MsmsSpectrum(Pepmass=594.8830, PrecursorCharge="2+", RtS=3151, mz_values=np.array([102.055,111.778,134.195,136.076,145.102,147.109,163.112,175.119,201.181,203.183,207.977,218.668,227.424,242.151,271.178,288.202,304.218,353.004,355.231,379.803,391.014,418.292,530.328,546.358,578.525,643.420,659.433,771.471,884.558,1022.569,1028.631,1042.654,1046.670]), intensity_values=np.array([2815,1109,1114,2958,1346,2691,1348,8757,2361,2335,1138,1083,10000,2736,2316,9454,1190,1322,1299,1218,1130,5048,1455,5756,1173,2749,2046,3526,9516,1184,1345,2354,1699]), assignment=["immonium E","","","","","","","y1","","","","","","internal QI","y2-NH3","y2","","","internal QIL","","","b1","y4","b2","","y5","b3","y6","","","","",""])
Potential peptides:
1) (+304.21)-LQILELR, about even
2) (+304.21)-IQLLELR, less likely
3) (+304.21)-LQLIELR, less likely
Neutral mass: 1187.751 Da

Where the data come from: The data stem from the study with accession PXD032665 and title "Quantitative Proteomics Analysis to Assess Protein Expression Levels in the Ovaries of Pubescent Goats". The sample material stems from Capra hircus. Experimental condition: strain: Anhui white goat; material: ovary; itraq mix: prepubertal and pubertal ovaries. The enzyme used for digestion was trypsin. MS/MS acquired on Q Exactive HF.